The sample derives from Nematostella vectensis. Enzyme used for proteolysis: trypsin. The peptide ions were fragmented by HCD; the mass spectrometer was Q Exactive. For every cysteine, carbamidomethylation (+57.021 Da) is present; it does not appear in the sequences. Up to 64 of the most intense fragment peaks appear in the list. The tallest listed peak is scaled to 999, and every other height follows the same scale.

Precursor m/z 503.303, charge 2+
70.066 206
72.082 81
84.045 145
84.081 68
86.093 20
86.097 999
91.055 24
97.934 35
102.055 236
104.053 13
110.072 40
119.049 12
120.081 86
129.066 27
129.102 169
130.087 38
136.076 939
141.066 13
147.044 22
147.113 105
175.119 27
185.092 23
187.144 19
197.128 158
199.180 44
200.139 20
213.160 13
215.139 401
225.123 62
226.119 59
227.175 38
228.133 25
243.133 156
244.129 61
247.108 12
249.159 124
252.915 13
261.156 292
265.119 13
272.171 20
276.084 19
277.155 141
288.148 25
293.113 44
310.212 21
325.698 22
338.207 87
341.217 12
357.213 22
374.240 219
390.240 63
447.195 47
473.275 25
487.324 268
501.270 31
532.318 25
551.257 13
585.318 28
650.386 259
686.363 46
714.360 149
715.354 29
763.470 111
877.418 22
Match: ELLYLLNK (confidence 0.99)
Chemical formula: C48H80N10O13
Theoretical neutral mass: 1004.5906 Da
Backbone bonds with an ion: 6 of 7
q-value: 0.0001
Protein's organism: Nematostella vectensis
Order taken from the database: E1-L2
Fragment assignments:
70.066 206 none
72.082 81 none
84.045 145 immonium E-H2O
84.081 68 immonium K-NH3
86.093 20 none
86.097 999 immonium L/I
91.055 24 none
97.934 35 none
102.055 236 a1+
104.053 13 none
110.072 40 none
119.049 12 none
120.081 86 none
129.066 27 none
129.102 169 y1-H2O+
130.087 38 y1-NH3+
136.076 939 immonium Y
141.066 13 none
147.044 22 none
147.113 105 y1+
175.119 27 none
185.092 23 none
187.144 19 none
197.128 158 none
199.180 44 int. LL-CO
200.139 20 int. LN-CO
213.160 13 none
215.139 401 a2+
225.123 62 b2-H2O+
226.119 59 none
227.175 38 int. LL
228.133 25 int. LN
243.133 156 b2+
244.129 61 y2-NH3+
247.108 12 none
249.159 124 int. LY-CO
252.915 13 none
261.156 292 y2+
265.119 13 none
272.171 20 none
276.084 19 none
277.155 141 int. LY
288.148 25 none
293.113 44 none
310.212 21 none
325.698 22 y5++
338.207 87 b3-H2O+
341.217 12 int. LLN
357.213 22 y3-NH3+
374.240 219 y3+
390.240 63 int. LLY
447.195 47 none
473.275 25 none
487.324 268 y4+
501.270 31 b4-H2O+
532.318 25 none
551.257 13 none
585.318 28 none
650.386 259 y5+
686.363 46 none
714.360 149 none
715.354 29 none
763.470 111 y6+
877.418 22 none